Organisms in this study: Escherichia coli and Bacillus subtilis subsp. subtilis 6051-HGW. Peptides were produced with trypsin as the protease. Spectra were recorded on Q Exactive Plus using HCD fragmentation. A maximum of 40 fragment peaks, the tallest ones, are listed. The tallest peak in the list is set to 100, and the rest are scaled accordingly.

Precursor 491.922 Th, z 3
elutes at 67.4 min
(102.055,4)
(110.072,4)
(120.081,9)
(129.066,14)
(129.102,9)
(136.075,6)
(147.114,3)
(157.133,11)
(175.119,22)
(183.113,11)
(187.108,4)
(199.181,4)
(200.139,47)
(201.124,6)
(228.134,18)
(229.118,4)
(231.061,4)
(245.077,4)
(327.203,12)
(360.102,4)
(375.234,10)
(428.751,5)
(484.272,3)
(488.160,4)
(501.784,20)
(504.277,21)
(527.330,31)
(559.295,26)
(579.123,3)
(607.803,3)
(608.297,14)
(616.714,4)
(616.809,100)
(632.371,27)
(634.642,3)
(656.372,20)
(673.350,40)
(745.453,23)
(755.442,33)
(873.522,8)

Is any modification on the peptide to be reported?
Negative.

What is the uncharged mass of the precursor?
Computed: 1472.744 Da. Method: (m/z − 1.00728) × 3.

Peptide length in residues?
13 residues in total.

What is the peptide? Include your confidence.
GALDDEQLKESIR, 99%

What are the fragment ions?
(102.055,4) immonium E
(110.072,4) ?
(120.081,9) ?
(129.066,14) b2
(129.102,9) ?
(136.075,6) ?
(147.114,3) ?
(157.133,11) ?
(175.119,22) y1
(183.113,11) int SI-H2O
(187.108,4) ?
(199.181,4) ?
(200.139,47) ?
(201.124,6) int SI
(228.134,18) ?
(229.118,4) int LD
(231.061,4) int DD
(245.077,4) int DE
(327.203,12) ?
(360.102,4) int DDE
(375.234,10) y3
(428.751,5) y7-NH3 2+
(484.272,3) ?
(488.160,4) int DDEQ
(501.784,20) y8 2+
(504.277,21) y4
(527.330,31) ?
(559.295,26) y9 2+
(579.123,3) ?
(607.803,3) y10-H2O 2+
(608.297,14) y10-NH3 2+
(616.714,4) ?
(616.809,100) y10 2+
(632.371,27) y5
(634.642,3) ?
(656.372,20) ?
(673.350,40) y11 2+
(745.453,23) y6
(755.442,33) ?
(873.522,8) y7

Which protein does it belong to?
D-3-phosphoglycerate dehydrogenase (serA, P0A9T2, Escherichia coli), residues 40 to 52.

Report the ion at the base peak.
At m/z 616.809 the ion is y10 2+, which denotes the last 10 residues (DDEQLKESIR), charge 2+.

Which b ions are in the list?
b2.